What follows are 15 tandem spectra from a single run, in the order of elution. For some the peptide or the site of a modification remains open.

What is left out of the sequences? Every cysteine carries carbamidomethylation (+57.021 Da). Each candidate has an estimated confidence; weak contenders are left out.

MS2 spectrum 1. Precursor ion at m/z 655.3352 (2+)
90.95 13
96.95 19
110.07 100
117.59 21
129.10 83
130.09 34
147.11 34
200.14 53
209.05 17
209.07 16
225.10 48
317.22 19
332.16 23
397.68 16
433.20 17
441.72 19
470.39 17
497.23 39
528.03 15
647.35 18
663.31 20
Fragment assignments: 110.07: imm H, 129.10: y1-H2O+, 130.09: y1-NH3+, 147.11: y1+, 225.10: b2+, 317.22: y3+, 332.16: b6++, 397.68: b7++, 433.20: b8++, 497.23: b9++, 647.35: y6+, 663.31: b6+
Ranked matches:
* HSSTHIMAQAVK, 99%
Mods: none; Formula: C55H92N18O17S; From protein: Threonine--tRNA ligase (thrS, A0A0K2G831); Order not fixed by the main ion series: H1-S2, S3-I6, A10-V11

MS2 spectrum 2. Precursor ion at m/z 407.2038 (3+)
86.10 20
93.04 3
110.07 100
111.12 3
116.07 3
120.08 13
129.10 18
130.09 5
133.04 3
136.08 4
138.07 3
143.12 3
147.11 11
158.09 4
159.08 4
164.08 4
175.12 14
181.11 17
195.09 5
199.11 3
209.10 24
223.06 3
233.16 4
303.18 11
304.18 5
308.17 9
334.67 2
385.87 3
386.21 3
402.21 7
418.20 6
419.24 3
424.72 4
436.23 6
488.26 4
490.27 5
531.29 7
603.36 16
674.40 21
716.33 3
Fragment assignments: 86.10: imm L/I, 110.07: imm H, 158.09: y1-NH3+, 175.12: y1+, 195.09: b2+, 303.18: y3+, 308.17: b3+, 334.67: y6++, 385.87: p-CH4SO+++, 386.21: p-CH4SO+++ isotope, 418.20: y4+, 488.26: b5-CH4SO+, 531.29: y5+
Ranked matches:
* HGIPM[Oxidation]HLDGAR, 99%
Mods: oxidation on M5; Formula: C51H82N18O15S; From protein: L-allo-threonine aldolase (ltaA, A0A0K2GAZ3); Order not fixed by the main ion series: H1-G2, P4-M5, G9-A10

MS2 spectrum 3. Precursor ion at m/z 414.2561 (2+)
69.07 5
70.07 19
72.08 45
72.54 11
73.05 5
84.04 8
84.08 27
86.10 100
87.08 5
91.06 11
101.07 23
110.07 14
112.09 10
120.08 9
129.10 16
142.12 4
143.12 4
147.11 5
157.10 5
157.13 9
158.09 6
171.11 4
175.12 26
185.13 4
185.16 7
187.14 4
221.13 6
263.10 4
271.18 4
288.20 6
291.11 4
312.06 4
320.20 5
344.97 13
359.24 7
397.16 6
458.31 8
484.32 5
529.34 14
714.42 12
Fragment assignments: 72.08: imm V, 84.04: imm Q-NH3, 86.10: imm L/I, 101.07: imm Q, 112.09: imm R-NH3, 143.12: a2+, 157.13: int AL-CO, 158.09: y1-NH3+, 171.11: b2+, 175.12: y1+, 185.13: int AL, 271.18: a3+, 288.20: y2+, 359.24: y3+, 458.31: y4+, 529.34: y5+, 714.42: y7+
Ranked matches:
* IGQAVALR, 99%
Mods: none; Formula: C36H66N12O10; From protein: 2-oxo-carboxylic acid reductase (Glyoxalate reductase) (2-ketoaldonate reductase) (tiaE, A0A0K2GCF5); Order not fixed by the main ion series: none

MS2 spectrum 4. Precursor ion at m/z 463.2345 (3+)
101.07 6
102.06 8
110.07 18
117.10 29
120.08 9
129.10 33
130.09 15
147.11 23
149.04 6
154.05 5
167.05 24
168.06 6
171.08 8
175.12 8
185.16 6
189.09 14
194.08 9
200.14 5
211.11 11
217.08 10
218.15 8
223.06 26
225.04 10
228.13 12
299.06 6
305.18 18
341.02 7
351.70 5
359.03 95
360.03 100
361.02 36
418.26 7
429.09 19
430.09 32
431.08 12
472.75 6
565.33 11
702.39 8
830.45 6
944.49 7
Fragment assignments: 101.07: imm Q, 102.06: imm E, 110.07: imm H, 120.08: imm F, 129.10: y1-H2O+, 130.09: y1-NH3+, 147.11: y1+, 200.14: a2+, 211.11: b2-NH3+, 218.15: y2+, 228.13: b2+, 305.18: y3+, 351.70: y6++, 418.26: y4+, 472.75: y9++, 565.33: y5+, 702.39: y6+, 830.45: y8+, 944.49: y9+
Ranked matches:
* VQSENGAHFLSAK, 99%
Mods: none; Formula: C60H94N18O20; From protein: DUF3047 domain-containing protein (NITMOv2_3649, A0A0K2GGH3); Order not fixed by the main ion series: V1-Q2, S3-E4, G6-A7

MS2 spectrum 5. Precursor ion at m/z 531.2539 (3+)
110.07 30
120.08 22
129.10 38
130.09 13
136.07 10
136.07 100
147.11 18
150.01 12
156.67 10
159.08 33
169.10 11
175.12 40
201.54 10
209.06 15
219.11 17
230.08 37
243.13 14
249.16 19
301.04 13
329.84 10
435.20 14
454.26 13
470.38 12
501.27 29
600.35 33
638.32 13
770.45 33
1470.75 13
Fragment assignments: 110.07: imm H, 136.07: imm Y, 159.08: int GT, 169.10: int PA, 175.12: y1+, 454.26: y9++, 501.27: y5+, 600.35: y6+, 770.45: y8+
Ranked matches:
* YM[Oxidation]EGTSHGIVSPAAR, 90%
Mods: oxidation on M2; Formula: C67H106N20O23S; From protein: Glycosyl transferase family 2 (NITMOv2_3513, A0A0K2GG31); Order not fixed by the main ion series: Y1-S6, G8-I9, S11-A14

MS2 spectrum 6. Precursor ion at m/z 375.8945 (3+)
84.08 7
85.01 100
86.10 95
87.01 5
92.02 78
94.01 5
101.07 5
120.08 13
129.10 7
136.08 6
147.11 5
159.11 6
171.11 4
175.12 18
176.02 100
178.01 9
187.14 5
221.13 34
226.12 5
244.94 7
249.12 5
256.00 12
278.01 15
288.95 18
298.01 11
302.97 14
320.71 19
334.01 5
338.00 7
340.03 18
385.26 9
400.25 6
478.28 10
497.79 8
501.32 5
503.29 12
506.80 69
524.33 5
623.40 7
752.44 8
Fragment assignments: 86.10: imm L/I, 171.11: b2+, 175.12: y1+, 320.71: y5++, 385.26: y3+, 478.28: y8++, 497.79: y9-H2O++, 506.80: y9++, 524.33: y4-NH3+, 623.40: y5-NH3+, 752.44: y6-NH3+
Ranked matches:
* IGSVEVRPLR, 99%
Mods: none; Formula: C49H88N16O14; From protein: YCII-related domain-containing protein (NITMOv2_0452, A0A0K2G7F5); Order not fixed by the main ion series: S3-E5, V6-R7, P8-L9

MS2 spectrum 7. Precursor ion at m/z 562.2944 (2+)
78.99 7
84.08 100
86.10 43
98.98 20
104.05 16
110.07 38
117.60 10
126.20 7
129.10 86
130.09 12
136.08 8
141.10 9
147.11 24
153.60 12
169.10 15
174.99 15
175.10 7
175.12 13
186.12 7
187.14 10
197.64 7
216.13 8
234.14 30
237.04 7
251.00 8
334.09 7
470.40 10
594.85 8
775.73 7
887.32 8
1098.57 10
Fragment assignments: 84.08: imm K-NH3, 86.10: imm L/I, 104.05: imm M, 129.10: y1-H2O+, 130.09: y1-NH3+, 147.11: y1+, 169.10: b2-NH3+, 186.12: b2+, 216.13: y2-H2O+, 234.14: y2+
Ranked matches:
* KGTIMEMVSK, 90%
Mods: none; Formula: C47H86N12O15S2; From protein: DNA 3'-5' helicase (NITMOv2_1186, A0A0K2G9J8); Order not fixed by the main ion series: K1-G2, T3-V8

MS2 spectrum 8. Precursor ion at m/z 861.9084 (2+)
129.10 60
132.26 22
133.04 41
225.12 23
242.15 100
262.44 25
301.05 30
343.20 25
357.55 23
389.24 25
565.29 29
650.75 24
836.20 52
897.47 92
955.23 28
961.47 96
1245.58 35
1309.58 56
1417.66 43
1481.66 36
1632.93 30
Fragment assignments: 133.04: imm C(cam), 225.12: b2-NH3+, 242.15: b2+, 343.20: b3+, 565.29: y5+, 897.47: y9-CH4SO+, 961.47: y9+, 1245.58: y12-CH4SO+, 1309.58: y12+, 1481.66: y14+
Ranked matches:
* LQTACSTPVAEGM[Oxidation]SVR, 90%
Mods: oxidation on M13; Formula: C69H119N21O26S2; From protein: NADH-quinone oxidoreductase (nuoG, A0A0K2G7Z6); Order not fixed by the main ion series: L1-Q2, C5-T7, P8-E11, G12-R16

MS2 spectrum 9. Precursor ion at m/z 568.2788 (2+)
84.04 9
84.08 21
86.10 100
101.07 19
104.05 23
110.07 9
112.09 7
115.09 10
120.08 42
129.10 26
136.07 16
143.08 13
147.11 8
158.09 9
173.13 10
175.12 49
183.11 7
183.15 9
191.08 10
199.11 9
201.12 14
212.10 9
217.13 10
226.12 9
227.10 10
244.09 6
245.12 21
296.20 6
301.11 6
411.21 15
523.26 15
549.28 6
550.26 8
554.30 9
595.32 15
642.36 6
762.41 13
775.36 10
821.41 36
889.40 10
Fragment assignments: 84.04: imm E-H2O, 86.10: imm L/I, 101.07: a2+, 104.05: imm M, 112.09: imm R-NH3, 120.08: imm F, 158.09: y1-NH3+, 175.12: y1+, 762.41: y6+
Ranked matches:
* GAMNPEFITR, 60%

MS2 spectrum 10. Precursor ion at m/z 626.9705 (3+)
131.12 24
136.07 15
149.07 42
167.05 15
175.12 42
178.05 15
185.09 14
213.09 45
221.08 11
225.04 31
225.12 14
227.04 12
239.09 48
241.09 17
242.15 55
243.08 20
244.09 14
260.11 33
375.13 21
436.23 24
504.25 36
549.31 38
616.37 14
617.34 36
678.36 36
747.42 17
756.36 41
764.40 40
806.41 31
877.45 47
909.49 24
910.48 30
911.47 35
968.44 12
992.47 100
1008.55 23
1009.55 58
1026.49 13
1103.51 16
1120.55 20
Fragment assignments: 175.12: y1+, 504.25: y4+, 617.34: y5+, 756.36: b7+, 764.40: y6+, 911.47: y7+, 968.44: b9+, 1026.49: y8+
Ranked matches:
* RKDGSPDPDFFLNQSR, 90%
Mods: none; Formula: C81H123N25O27; From protein: 3-isopropylmalate dehydratase small subunit (leuD, A0A0K2GJQ3); Order not fixed by the main ion series: R1-D7, N13-S15
Probable co-eluting peptide: MQDAQELFNR, charge 2, m/z 626.29; its peaks: 260.11: b2+, 375.13: b3+, 436.23: y3+, 549.31: y4+, 678.36: y5+, 806.41: y6+, 877.45: y7+, 992.47: y8+

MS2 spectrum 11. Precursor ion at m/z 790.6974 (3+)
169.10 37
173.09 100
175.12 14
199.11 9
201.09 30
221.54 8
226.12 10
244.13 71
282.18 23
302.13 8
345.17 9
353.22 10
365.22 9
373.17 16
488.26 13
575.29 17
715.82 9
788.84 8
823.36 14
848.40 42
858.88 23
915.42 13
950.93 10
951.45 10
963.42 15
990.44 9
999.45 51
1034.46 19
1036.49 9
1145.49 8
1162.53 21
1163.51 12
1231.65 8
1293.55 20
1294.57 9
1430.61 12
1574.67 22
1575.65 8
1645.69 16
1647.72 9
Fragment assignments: 169.10: int PA, 173.09: b2+, 175.12: y1+, 201.09: int AE, 226.12: b3-H2O+, 244.13: b3+, 282.18: int PAI, 345.17: a4+, 353.22: int PAIA, 373.17: b4+, 488.26: y5+, 575.29: y6+, 715.82: y13++, 823.36: y16++, 848.40: y8+, 858.88: y17++, 915.42: y18++, 950.93: y19++, 963.42: y9+, 990.44: y20-H2O++, 999.45: y20++, 1034.46: y10+, 1145.49: y11-NH3+, 1162.53: y11+, 1293.55: y12+, 1430.61: y13+, 1574.67: y15+, 1645.69: y16+
Ranked matches:
* TAAEPAIAAGSHMQADSWSGQAGR, 99%
Mods: none; Formula: C98H152N32O35S; From protein: LCCL domain-containing protein (NITMOv2_4098, A0A0K2GHQ8); Order not fixed by the main ion series: T1-A2, G10-S11, S17-W18, G20-G23

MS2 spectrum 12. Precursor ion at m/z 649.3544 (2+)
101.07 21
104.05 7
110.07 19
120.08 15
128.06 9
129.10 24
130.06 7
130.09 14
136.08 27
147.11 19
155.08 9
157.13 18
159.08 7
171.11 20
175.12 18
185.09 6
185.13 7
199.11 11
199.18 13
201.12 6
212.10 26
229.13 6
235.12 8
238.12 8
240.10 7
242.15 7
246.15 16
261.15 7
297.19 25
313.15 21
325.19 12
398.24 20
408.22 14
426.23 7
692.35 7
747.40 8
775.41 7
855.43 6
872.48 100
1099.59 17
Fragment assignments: 171.11: a2+, 175.12: y1+, 199.11: b2+, 212.10: int PGG, 229.13: y2-NH3+, 238.12: b3-H2O+, 246.15: y2+, 313.15: b4+, 325.19: int PGGL, 398.24: a5+, 408.22: b5-H2O+, 426.23: b5+, 872.48: y8+, 1099.59: y11+
Ranked matches:
* TPGGLPSTVLEAR, 90%
Mods: none; Formula: C56H96N16O19; From protein: L-threonylcarbamoyladenylate synthase (NITMOv2_2048, A0A0K2GBZ3); Order not fixed by the main ion series: T1-P2, P6-E11

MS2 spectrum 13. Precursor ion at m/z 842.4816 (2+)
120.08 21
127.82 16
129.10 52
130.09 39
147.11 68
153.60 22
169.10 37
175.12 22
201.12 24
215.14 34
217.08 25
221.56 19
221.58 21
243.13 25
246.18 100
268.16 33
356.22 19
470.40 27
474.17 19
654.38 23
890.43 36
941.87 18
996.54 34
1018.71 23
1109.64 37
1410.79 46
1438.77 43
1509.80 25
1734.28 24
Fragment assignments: 129.10: y1-H2O+, 130.09: y1-NH3+, 147.11: y1+, 201.12: int IS, 215.14: a2+, 217.08: int SE, 243.13: b2+, 246.18: y2+, 356.22: b3+, 654.38: b6+, 996.54: b10+, 1109.64: b11+, 1410.79: a14+, 1438.77: b14+
Ranked matches:
* EILAARPGSTIISEVK, 90%
Mods: none; Formula: C74H130N20O24; From protein: Bifunctional Phosphomannomutase/phosphoglucomutase (manB, A0A0K2GFY5); Order not fixed by the main ion series: E1-I2, A4-R6, P7-T10, I12-E14

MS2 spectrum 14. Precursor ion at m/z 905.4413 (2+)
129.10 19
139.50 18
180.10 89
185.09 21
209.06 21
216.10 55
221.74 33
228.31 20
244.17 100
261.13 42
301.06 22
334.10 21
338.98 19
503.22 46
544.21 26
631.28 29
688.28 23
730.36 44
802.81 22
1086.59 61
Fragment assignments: 129.10: y1-H2O+, 244.17: y2+, 261.13: b2+, 503.22: int PNYQ, 544.21: b5-NH3+, 631.28: int PNYQQ, 1086.59: y9+
Ranked matches:
* LM[Oxidation]EGNYPNYQQVIPK, 60%

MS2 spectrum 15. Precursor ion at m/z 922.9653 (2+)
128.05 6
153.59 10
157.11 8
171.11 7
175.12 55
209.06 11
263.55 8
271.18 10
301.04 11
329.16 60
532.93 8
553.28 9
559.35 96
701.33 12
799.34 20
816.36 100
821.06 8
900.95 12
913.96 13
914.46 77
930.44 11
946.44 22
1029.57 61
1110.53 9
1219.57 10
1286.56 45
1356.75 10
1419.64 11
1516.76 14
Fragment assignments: 157.11: y1-H2O+, 171.11: int IG, 175.12: y1+, 271.18: y2-NH3+, 329.16: b3+, 559.35: y5+, 701.33: b6+, 799.34: b7-NH3+, 816.36: b7+, 913.96: p-H2O++, 914.46: p-NH3++, 1029.57: y10+, 1286.56: b12+, 1356.75: y13+, 1516.76: y14+
Ranked matches:
* RGDCVIDIGANDGTLLR, 90%
Mods: only the fixed ones; Formula: C75H129N25O27S; From protein: C-methyltransferase (NITMOv2_3502, A0A0K2GGB2); Order not fixed by the main ion series: R1-D3, V5-I6, I8-D12, G13-L16

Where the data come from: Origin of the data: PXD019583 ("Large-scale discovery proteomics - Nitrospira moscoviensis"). The sample under study is from Nitrospira moscoviensis. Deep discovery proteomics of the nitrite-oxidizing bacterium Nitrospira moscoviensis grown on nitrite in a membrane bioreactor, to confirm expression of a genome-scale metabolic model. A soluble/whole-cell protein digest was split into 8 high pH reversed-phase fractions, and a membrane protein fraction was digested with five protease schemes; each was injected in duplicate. Sample details: run type: fraction series; strain: M-1; genome: NZ_CP011801.1; material: cells; medium: NOB mineral salts medium with nitrite; setting: membrane bioreactor, steady state; extract: soluble protein fraction, high pH reversed-phase fractionated; fraction: high pH fraction 4. Enzyme: trypsin. The measurements were made on Q Exactive.